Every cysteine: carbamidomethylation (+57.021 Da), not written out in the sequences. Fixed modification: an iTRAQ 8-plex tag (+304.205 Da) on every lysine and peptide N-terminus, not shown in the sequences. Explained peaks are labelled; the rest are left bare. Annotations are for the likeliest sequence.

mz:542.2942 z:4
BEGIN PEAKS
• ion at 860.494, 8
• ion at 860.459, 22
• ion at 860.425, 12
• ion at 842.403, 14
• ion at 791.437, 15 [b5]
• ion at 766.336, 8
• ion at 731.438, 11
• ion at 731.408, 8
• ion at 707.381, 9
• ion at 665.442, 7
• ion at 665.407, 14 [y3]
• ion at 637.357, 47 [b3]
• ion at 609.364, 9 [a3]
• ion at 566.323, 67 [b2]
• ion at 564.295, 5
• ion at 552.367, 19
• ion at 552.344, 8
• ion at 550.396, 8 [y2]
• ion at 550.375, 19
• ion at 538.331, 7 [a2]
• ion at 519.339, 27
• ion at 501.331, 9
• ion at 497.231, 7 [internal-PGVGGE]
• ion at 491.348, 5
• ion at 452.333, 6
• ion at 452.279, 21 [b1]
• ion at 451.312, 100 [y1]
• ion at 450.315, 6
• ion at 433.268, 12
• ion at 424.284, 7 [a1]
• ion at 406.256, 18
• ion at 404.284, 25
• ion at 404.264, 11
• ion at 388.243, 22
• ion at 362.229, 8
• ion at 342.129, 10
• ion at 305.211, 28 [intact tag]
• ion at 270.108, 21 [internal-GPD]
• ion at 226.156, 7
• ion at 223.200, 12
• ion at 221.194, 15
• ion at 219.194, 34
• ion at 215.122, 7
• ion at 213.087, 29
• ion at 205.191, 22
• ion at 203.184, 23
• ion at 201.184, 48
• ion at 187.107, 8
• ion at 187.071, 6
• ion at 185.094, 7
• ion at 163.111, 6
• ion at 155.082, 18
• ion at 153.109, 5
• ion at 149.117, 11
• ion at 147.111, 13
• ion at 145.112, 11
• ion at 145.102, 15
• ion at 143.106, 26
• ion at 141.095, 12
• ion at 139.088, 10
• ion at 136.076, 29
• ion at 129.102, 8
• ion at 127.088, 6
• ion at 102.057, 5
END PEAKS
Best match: FNAPGVGGEGPDVDVK
Confidence: fairly high, 90%
Elemental formula: C82[13C]14H152N24[15N]2O30; Precursor error: -4.7 ppm; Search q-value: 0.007; Protein's organism: Felis catus; Stretches of unproven order: P4-G5, V6-V13

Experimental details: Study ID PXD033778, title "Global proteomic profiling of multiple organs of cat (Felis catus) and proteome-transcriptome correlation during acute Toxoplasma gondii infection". organism=Felis catus. The sample: time: 7 days post-infection. Enzyme used for proteolysis: trypsin. The mass spectrometer was TripleTOF 5600.